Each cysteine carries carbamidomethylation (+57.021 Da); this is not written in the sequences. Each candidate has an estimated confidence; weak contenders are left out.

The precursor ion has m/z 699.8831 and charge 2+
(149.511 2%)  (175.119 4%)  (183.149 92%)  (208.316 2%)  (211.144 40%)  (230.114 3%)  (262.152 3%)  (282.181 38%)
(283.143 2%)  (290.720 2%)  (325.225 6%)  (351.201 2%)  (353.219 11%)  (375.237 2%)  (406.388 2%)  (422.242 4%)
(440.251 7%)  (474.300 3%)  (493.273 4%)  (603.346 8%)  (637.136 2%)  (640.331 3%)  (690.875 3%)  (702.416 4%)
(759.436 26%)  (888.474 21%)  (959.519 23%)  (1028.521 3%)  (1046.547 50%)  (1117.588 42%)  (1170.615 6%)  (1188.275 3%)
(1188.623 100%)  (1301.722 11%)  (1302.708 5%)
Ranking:
1) PIAASAEGVEVLSR	99%
PTMs: none; Chemical formula: C60H103N17O21; Theoretical neutral mass: 1397.7514 Da; Matched intensity: 96%; Species: Ramazzottius varieornatus
Annotated peaks: 175.119 -> y1; 262.152 -> y2; 375.237 -> y3; 474.300 -> y4; 603.346 -> y5; 702.416 -> y6; 759.436 -> y7; 888.474 -> y8; 959.519 -> y9; 1046.547 -> y10; 1117.588 -> y11; 1188.623 -> y12; 1301.722 -> y13; 211.144 -> b2; 282.181 -> b3; 353.219 -> b4; 440.251 -> b5; 640.331 -> b7; 1170.615 -> y12-H2O; 422.242 -> b5-H2O; 493.273 -> b6-H2O; 183.149 -> a2; 325.225 -> a4; 690.875 -> p-H2O 2+; 230.114 -> int. AAS

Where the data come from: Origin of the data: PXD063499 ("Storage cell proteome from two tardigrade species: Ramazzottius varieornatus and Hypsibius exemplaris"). The study's record names Ramazzottius varieornatus and Hypsibius exemplaris. Conditions of this sample: material: storage cells; treatment: starved 48 h. Protease for the digest: trypsin. Recorded with HCD fragmentation (instrument: Orbitrap Exploris 480).